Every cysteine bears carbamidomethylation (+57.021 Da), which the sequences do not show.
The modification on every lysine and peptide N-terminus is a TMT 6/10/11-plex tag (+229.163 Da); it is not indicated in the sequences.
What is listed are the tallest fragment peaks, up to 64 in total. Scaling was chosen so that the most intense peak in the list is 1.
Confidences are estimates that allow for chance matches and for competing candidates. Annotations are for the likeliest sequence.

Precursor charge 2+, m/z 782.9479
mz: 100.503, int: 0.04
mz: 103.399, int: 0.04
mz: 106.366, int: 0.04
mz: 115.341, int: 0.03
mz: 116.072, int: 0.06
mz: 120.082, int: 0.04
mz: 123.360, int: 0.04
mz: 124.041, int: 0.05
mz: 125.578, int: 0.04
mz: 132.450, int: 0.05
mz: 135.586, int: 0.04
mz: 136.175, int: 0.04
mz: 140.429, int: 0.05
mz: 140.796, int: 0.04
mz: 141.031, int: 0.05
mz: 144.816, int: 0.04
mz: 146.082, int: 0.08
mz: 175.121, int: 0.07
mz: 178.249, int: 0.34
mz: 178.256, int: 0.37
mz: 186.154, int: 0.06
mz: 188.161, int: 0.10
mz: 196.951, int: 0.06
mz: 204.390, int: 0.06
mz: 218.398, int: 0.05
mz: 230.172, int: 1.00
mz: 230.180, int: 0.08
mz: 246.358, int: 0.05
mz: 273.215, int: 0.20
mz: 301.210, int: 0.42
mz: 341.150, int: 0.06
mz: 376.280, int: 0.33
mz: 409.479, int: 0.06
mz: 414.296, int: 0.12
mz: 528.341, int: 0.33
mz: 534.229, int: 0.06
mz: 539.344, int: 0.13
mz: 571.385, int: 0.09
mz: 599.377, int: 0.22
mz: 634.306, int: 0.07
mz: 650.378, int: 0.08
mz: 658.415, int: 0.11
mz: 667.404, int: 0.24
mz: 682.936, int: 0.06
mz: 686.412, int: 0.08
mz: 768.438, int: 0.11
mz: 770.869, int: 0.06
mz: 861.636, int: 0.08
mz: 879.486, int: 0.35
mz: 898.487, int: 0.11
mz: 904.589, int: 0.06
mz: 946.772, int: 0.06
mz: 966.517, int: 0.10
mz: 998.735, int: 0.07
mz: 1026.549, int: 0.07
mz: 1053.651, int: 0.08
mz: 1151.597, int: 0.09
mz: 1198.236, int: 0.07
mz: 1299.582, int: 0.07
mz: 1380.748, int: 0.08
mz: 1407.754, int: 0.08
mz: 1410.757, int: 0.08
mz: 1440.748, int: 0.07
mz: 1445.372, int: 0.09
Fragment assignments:
* 376.280 = y1
* 539.344 = y2
* 667.404 = y3
* 879.486 = y5
* 966.517 = y6
* 1151.597 = y8
* 301.210 = b1
* 414.296 = b2
* 528.341 = b3
* 599.377 = b4
* 686.412 = b5
* 898.487 = b7
* 1026.549 = b8
* 650.378 = y3-NH3
* 273.215 = a1
* 571.385 = a4
* 658.415 = a5
* 341.150 = internal-PDQ
* 230.172 = cleaved tag
Leading candidate: AINASPDQYK
Posterior probability: 99%
Alternatives: none found
Formula: C64[13C]8H115N15[15N]2O21
Calculated monoisotopic mass: 1563.8663 Da
Backbone bonds with an ion: 8 of 9
Taxon: Desulfitobacterium hafniense
Precursor neutral mass: 1563.881 Da

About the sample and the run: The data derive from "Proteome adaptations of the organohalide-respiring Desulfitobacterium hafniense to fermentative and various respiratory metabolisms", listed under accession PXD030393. Sample origin: Desulfitobacterium hafniense DCB-2. The digestion used trypsin. Mass spectrometer: Orbitrap Fusion Lumos. Fragmentation method: HCD.